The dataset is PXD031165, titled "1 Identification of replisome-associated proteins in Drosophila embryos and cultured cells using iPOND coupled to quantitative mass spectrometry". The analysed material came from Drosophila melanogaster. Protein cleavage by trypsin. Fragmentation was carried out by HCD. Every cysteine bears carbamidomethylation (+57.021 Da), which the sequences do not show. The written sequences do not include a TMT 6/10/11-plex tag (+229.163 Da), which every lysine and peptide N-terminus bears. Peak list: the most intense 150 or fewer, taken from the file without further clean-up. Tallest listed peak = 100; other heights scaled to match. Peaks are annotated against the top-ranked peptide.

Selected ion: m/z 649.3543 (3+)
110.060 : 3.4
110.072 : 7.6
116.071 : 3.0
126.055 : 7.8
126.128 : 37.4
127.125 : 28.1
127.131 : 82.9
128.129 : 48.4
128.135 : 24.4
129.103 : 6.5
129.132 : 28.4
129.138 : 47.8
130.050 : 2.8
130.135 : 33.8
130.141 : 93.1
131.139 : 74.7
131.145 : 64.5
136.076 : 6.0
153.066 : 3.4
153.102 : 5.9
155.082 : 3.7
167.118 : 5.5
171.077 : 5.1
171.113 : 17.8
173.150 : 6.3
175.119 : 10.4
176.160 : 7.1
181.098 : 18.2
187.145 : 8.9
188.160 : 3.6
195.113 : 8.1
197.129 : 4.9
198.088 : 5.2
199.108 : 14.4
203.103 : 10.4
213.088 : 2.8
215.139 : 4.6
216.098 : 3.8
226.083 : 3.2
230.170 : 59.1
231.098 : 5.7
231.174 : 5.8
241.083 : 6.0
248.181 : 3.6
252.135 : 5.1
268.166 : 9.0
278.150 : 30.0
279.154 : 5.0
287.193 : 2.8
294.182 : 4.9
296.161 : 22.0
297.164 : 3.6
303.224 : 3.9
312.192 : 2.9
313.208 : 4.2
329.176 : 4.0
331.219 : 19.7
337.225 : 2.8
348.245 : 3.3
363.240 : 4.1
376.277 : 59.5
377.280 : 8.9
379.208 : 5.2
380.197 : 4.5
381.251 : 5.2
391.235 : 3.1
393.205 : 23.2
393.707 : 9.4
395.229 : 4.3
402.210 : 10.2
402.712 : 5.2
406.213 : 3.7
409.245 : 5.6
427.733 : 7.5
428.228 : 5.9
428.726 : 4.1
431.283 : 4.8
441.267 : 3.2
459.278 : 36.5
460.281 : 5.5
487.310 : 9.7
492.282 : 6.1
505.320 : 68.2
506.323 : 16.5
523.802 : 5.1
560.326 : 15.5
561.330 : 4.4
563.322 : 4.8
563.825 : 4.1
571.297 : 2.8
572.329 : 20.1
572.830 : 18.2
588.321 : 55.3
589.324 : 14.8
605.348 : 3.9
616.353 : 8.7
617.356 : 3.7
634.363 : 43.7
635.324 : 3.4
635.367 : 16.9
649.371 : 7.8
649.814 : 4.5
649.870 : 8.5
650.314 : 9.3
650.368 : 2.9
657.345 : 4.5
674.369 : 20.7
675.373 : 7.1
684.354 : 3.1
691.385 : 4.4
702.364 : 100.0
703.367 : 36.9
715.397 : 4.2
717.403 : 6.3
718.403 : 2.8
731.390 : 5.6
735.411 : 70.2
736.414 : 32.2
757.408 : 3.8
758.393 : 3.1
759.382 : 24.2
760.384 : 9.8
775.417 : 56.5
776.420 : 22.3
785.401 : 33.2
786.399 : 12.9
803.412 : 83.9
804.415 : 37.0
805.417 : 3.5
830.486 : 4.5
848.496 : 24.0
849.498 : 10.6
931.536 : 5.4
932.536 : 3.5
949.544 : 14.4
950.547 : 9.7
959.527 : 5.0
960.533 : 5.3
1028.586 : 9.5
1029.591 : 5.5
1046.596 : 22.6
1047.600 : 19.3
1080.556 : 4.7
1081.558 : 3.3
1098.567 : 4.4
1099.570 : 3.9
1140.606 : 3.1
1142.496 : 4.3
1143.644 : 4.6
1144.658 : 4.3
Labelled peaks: 376.277 (y1 +K), 505.320 (y2 +E), 634.363 (y3 +E), 735.411 (y4 +T), 848.496 (y5 +L), 949.544 (y6 +T), 1046.596 (y7 +P), 523.802 (y7++), 1143.644 (y8 +P), 572.329 (y8++), 331.219 (b1 +T), 459.278 (b2 +Q), 588.321 (b3 +E), 702.364 (b4 +N), 803.412 (b5 +T), 1098.567 (b8 +PPT), 487.310 (y2-H2O), 616.353 (y3-H2O), 717.403 (y4-H2O), 830.486 (y5-H2O), 931.536 (y6-H2O), 1028.586 (y7-H2O), 563.322 (y8-H2O++), 441.267 (b2-H2O), 571.297 (b3-NH3), 684.354 (b4-H2O), 785.401 (b5-H2O), 1080.556 (b8-H2O), 303.224 (a1), 431.283 (a2), 560.326 (a3), 674.369 (a4), 775.417 (a5), 167.118 (int. PP-CO), 171.113 (int. TP-CO), 181.098 (int. TP-H2O), 187.145 (int. TL-CO), 195.113 (int. PP), 197.129 (int. TL-H2O), 198.088 (int. NT-H2O), 199.108 (int. TP), 203.103 (int. TE-CO), 213.088 (int. TE-H2O), 215.139 (int. TL), 216.098 (int. NT), 231.098 (int. TE), 278.150 (int. TPP-H2O), 294.182 (int. PTL-H2O), 296.161 (int. TPP), 312.192 (int. PTL), 409.245 (int. PPTL), 230.170 (whole tag), 126.128 (reporter), 127.125 (reporter), 127.131 (reporter), 128.129 (reporter), 128.135 (reporter), 129.132 (reporter), 129.138 (reporter), 130.135 (reporter), 130.141 (reporter), 131.139 (reporter), 131.145 (reporter), 231.174 (whole tag isotope), 279.154 (int. TPP-H2O isotope), 297.164 (int. TPP isotope), 377.280 (y1 isotope), 460.281 (b2 isotope), 506.323 (y2 isotope), 561.330 (a3 isotope), 563.825 (y8-H2O++ isotope), 572.830 (y8++ isotope), 589.324 (b3 isotope), 617.356 (y3-H2O isotope), 635.367 (y3 isotope), 675.373 (a4 isotope), 703.367 (b4 isotope), 718.403 (y4-H2O isotope), 736.414 (y4 isotope), 776.420 (a5 isotope), 786.399 (b5-H2O isotope), 804.415 (b5 isotope), 805.417 (b5 2nd isotope), 849.498 (y5 isotope), 932.536 (y6-H2O isotope), 950.547 (y6 isotope), 1029.591 (y7-H2O isotope), 1047.600 (y7 isotope), 1081.558 (b8-H2O isotope), 1099.570 (b8 isotope)
Possible identities:
1) TQENTPPTLTEEK: confident
Formula: C78[13C]8H142N18[15N]2O30
Calculated monoisotopic mass: 1945.0410 Da
Precursor mass error: +0.0 ppm
Intensity explained: 85%
Backbone bonds with an ion: 12 of 12
Protein: Calcium uniporter protein, mitochondrial (MCU, Q8IQ70)
Position in protein: 348-360
Residues the ladder does not order: none